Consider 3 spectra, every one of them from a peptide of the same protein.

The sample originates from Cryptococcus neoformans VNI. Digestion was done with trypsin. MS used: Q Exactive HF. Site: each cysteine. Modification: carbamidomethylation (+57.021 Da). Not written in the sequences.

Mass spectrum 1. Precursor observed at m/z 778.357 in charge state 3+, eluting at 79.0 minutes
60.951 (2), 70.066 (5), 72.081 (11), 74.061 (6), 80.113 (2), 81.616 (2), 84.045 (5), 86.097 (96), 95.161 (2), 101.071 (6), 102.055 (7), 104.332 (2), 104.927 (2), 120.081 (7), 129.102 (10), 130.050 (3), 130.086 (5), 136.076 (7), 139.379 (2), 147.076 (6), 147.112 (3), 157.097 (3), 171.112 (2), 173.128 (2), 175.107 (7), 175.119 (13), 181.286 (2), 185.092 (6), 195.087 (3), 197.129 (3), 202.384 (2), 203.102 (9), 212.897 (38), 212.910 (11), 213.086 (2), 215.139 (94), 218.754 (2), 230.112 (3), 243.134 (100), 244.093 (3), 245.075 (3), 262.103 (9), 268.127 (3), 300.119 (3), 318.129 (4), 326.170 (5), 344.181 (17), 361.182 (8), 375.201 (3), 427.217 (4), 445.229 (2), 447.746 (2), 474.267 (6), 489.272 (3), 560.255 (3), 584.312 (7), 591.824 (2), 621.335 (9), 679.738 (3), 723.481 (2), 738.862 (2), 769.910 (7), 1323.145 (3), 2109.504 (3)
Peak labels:
175.119 y1 +R
361.182 y3 +AD
474.267 y4 +L
621.335 y5 +F
489.272 y8 2+ +DKL
243.134 b2 +LE
344.181 b3 +T
445.229 b4 +T
560.255 b5 +D
326.170 b3-H2O
427.217 b4-H2O
215.139 a2
175.107 int TT-CO
185.092 int TT-H2O
203.102 int TT
230.112 int QT
244.093 int DQ
245.075 int ED
300.119 int TTD-H2O
318.129 int TTD
74.061 immonium T
84.045 immonium E-H2O
86.097 immonium L/I
101.071 immonium Q
102.055 immonium E
120.081 immonium F
136.076 immonium Y
Proposed peptide: LETTDQTYCEDDKLFLADR [99%]

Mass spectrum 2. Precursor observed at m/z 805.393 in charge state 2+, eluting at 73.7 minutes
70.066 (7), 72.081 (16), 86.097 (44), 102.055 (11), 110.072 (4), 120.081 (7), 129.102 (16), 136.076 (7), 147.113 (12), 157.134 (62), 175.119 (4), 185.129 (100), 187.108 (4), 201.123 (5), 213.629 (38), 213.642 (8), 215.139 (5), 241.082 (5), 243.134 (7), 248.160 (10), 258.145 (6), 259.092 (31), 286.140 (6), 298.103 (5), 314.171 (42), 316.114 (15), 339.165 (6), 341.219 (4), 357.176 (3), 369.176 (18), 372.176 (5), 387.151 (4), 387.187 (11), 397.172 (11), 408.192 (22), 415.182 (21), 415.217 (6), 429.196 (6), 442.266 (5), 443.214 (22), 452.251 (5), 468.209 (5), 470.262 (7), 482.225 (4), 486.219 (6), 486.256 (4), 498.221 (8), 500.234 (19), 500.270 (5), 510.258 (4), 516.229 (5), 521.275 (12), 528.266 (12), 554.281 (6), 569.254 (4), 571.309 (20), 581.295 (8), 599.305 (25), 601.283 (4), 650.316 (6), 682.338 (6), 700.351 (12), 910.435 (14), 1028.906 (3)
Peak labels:
147.113 y1 +K
248.160 y2 +T
408.192 y3 +C
521.275 y4 +L
650.316 y5 +E
910.435 y7 +PY
185.129 b2 +AL
314.171 b3 +E
443.214 b4 +E
500.234 b5 +G
599.305 b6 +V
700.351 b7 +T
129.102 y1-H2O
482.225 b5-H2O
581.295 b6-H2O
682.338 b7-H2O
157.134 a2
415.217 a4
571.309 a6
201.123 int VT
215.139 int LE-CO
241.082 int EE-H2O
243.134 int LE
258.145 int GVT
259.092 int EE
286.140 int EGV
298.103 int EEG-H2O
316.114 int EEG
372.176 int LEE
387.187 int EGVT
415.182 int EEGV
429.196 int LEEG
70.066 immonium P
72.081 immonium V
86.097 immonium L/I
102.055 immonium E
136.076 immonium Y
Proposed peptide: ALEEGVTPYELCTK [99%]

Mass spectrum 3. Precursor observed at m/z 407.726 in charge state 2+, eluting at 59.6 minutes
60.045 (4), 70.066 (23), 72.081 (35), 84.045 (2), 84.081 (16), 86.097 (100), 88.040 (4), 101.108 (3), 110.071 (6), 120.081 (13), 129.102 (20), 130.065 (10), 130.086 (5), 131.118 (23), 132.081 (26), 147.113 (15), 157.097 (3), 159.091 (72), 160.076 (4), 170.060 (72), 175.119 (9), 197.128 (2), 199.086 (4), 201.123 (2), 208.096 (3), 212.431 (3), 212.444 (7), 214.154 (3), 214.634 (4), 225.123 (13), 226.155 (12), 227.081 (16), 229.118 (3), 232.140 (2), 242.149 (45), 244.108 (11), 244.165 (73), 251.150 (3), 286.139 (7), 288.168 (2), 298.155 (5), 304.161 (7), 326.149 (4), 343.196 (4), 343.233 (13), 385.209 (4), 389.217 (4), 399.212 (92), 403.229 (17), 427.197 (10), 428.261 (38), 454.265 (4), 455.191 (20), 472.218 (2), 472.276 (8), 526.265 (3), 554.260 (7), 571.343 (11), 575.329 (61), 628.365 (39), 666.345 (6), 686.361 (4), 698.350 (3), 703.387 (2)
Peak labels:
147.113 y1 +K
244.165 y2 +P
343.233 y3 +V
472.276 y4 +E
571.343 y5 +V
628.365 y6 +G
244.108 b2 +WG
472.218 b4 +VE
129.102 y1-H2O
130.086 y1-NH3
226.155 y2-H2O
454.265 y4-H2O
399.212 p-NH3 2+
286.139 int GVE
385.209 int GVEV
70.066 immonium P
72.081 immonium V
84.045 immonium E-H2O
84.081 immonium K-NH3
101.108 immonium K
159.091 immonium W
Proposed peptide: WGVEVPK [99%]

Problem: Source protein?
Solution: methionine--tRNA ligase (CNAG_01305, J9VK45).

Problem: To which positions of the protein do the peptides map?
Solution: ALEEGVTPYELCTK (89-102), LETTDQTYCEDDKLFLADR (148-166), WGVEVPK (276-282).

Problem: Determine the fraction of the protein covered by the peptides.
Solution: Of the 724 residues in the protein, the peptides cover 40, or 6%.